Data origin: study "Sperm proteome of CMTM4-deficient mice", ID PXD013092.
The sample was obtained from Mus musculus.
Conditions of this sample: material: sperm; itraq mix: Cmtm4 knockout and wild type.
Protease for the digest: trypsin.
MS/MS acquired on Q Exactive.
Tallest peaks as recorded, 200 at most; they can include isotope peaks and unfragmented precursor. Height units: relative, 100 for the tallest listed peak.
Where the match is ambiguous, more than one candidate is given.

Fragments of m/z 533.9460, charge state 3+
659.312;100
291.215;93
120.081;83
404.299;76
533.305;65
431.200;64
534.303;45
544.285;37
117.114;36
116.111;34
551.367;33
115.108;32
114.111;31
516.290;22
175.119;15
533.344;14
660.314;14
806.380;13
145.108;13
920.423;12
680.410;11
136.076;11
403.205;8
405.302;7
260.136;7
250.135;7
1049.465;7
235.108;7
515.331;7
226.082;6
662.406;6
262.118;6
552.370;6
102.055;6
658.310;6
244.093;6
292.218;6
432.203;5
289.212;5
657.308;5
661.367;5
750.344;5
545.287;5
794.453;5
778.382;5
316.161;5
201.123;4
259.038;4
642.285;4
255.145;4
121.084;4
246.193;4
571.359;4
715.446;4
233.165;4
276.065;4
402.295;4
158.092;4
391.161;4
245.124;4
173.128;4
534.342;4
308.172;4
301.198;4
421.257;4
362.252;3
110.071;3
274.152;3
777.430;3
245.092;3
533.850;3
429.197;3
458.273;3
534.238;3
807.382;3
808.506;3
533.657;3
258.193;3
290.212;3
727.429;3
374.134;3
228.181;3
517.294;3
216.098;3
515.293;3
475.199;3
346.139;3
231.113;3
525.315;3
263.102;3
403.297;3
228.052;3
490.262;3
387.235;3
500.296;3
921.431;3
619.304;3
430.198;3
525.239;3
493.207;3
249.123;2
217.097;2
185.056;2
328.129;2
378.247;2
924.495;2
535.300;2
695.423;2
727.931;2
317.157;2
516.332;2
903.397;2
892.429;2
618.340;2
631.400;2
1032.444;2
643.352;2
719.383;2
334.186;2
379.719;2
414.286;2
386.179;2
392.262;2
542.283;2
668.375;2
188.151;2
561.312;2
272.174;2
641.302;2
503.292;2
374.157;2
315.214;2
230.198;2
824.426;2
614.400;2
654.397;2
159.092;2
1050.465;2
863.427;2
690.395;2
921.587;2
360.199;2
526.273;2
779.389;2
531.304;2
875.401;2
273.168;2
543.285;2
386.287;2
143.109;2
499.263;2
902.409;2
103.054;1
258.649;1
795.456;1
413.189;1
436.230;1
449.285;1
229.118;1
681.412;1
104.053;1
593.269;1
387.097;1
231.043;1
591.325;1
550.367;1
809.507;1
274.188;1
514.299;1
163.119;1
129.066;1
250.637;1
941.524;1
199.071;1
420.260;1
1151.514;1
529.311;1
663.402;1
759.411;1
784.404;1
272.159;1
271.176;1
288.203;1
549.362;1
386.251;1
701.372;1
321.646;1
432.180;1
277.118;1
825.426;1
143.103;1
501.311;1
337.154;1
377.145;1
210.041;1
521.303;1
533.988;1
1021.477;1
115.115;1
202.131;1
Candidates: {"(itraq4)-DGNIDFNEFLK(itraq4)": 0.99}
Formula: C67[13C]6H110N16[15N]2O22 | Precursor mass error: -1.4 ppm | Share of listed intensity explained: 65% | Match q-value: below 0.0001 | Protein match: Serine/threonine-protein phosphatase with EF-hands 1 (Ppef1, O35655) | Position in protein: 624-634 | Order taken from the database: none
Assigned peaks: 102.055: imm(E), 114.111: tag reporter, 115.108: tag reporter, 115.115: tag reporter, 116.111: tag reporter, 117.114: tag reporter, 120.081: imm(F), 121.084: imm(F) 13C, 145.108: cleaved tag, 201.123: ID-CO internal, 216.098: NE-CO internal, 226.082: NE-H2O internal, 229.118: ID internal, 235.108: DF-CO internal, 244.093: NE internal, 249.123: EF-CO internal, 260.136: b1, 262.118: FN internal, 263.102: DF internal, 274.188: y1-NH3, 277.118: EF internal, 291.215: y1, 292.218: y1 13C, 317.157: b2, 377.145: DFN internal, 386.287: y2-H2O, 391.161: FNE internal, 403.205: a3, 404.299: y2, 405.302: y2 13C, 413.189: b3-H2O, 431.200: b3, 432.203: b3 13C, 516.290: a4, 517.294: a4 13C, 526.273: b4-H2O, 544.285: b4, 545.287: b4 13C, 551.367: y3, 552.370: y3 13C, 641.302: b5-H2O, 642.285: b5-NH3, 659.312: b5, 660.314: b5 13C, 662.406: y4-H2O, 680.410: y4, 681.412: y4 13C, 777.430: y5-NH3, 778.382: a6, 779.389: a6 13C, 794.453: y5, 795.456: y5 13C, 806.380: b6, 807.382: b6 13C, 892.429: a7, 902.409: b7-H2O, 903.397: b7-NH3, 920.423: b7, 921.431: b7 13C, 924.495: y6-NH3, 941.524: y6, 1021.477: a8, 1032.444: b8-NH3, 1049.465: b8, 1050.465: b8 13C